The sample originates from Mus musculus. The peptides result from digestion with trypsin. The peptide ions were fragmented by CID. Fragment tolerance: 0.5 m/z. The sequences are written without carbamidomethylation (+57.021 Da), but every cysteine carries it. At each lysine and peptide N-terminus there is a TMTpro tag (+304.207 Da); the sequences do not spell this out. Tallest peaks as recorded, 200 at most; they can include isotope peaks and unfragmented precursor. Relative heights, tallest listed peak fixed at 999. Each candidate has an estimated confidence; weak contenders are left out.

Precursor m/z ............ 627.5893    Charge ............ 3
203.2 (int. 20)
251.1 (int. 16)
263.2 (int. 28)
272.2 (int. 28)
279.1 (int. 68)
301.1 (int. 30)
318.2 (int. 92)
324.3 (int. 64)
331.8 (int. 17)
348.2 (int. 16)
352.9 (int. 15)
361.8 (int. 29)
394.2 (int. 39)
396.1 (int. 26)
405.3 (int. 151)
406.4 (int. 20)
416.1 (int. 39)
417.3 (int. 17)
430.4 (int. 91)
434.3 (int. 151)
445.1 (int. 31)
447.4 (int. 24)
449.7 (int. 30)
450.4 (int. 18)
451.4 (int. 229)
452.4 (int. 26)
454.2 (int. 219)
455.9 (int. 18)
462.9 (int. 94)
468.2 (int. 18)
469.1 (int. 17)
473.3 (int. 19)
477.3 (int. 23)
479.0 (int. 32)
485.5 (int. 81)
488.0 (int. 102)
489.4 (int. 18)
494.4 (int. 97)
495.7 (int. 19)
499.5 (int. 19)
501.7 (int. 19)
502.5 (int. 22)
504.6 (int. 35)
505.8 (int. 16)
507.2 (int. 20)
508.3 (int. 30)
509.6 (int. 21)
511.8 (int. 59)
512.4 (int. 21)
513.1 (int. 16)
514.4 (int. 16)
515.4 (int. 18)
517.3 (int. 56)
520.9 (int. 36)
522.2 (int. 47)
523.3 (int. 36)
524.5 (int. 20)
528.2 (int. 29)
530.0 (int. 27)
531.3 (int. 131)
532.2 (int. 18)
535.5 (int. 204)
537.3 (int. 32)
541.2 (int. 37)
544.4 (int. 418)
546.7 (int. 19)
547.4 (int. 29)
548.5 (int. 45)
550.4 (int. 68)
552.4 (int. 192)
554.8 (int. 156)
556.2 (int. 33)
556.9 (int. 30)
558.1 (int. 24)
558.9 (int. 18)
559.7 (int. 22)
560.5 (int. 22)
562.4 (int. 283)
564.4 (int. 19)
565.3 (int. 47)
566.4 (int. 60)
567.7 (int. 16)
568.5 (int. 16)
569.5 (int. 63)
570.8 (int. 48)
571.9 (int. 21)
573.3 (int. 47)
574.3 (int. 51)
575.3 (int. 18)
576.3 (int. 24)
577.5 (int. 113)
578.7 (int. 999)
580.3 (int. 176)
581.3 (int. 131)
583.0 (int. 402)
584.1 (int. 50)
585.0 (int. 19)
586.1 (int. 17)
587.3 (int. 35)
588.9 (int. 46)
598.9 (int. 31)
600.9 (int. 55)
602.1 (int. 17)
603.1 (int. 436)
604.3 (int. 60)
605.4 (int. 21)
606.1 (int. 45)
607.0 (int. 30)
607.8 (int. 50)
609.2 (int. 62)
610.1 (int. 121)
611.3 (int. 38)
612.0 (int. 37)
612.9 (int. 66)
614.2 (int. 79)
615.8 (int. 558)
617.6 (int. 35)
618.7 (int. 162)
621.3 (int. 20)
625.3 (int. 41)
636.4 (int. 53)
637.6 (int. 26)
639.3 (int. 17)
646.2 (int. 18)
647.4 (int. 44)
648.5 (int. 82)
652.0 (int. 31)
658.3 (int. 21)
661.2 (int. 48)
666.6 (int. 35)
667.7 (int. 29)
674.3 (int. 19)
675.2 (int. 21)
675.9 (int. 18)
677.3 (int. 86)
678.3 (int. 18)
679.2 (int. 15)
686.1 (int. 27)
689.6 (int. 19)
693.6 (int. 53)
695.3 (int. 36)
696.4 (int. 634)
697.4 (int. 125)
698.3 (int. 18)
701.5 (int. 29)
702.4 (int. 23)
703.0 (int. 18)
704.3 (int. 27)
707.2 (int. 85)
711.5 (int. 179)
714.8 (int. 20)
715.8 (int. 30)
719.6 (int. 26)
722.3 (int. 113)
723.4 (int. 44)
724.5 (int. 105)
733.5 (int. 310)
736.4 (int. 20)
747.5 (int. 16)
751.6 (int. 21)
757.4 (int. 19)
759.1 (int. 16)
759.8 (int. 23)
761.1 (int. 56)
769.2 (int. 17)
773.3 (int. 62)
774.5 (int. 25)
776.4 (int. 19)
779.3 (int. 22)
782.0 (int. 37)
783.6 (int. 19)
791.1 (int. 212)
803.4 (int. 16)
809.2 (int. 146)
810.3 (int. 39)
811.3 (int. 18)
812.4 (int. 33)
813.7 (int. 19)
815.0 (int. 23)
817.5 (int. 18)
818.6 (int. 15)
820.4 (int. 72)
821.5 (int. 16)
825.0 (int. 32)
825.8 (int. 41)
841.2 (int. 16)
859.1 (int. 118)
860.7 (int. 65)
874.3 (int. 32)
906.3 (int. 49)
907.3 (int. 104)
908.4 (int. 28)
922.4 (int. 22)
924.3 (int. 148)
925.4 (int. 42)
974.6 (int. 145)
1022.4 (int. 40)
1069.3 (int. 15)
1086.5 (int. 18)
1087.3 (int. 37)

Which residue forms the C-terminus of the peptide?
That is aspartate (D).

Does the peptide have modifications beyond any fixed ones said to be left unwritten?
Yes. Mods: phosphorylation on S12.

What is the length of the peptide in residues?
A total of 13 residues.

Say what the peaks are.
203.2 -> y_2-H3PO4 | 301.1 -> y_2 | 318.2 -> y_3-H3PO4 | 405.3 -> y_8-H3PO4++ | 416.1 -> y_3 | 430.4 -> b_4++ | 434.3 -> b_1 | 454.2 -> y_8++ | 462.9 -> y_9-H3PO4++ | 531.3 -> b_6++ | 544.4 -> y_10-H3PO4++ | 580.3 -> b_7++ | 648.5 -> b_8++ | 677.3 -> b_9++ | 696.4 -> b_3 | 697.4 -> b_3 13C | 722.3 -> y_7-H3PO4 | 724.5 -> y_12++ or b_10-H2O++ | 733.5 -> b_10++ | 791.1 -> b_11++ | 820.4 -> y_7 | 821.5 -> y_7 13C | 907.3 -> y_8 | 908.4 -> y_8 13C | 924.3 -> y_9-H3PO4 | 925.4 -> y_9-H3PO4 13C | 974.6 -> b_5 | 1022.4 -> y_9

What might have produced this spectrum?
#1 EFDYDSPHGLDS[Phospho]D, confident

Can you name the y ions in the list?
y2, y3, y7, y8 and y9.

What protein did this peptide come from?
Probable RNA polymerase II nuclear localization protein SLC7A6OS (Slc7a6os, Q7TPE5), residues 294 to 306.

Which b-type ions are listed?
b1, b3, b4, b5, b6, b7, b8, b9, b10 and b11.

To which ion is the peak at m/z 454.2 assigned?
The ion observed at m/z 454.2 is y_8++. It represents the last 8 residues (SPHGLDSD), charge 2+.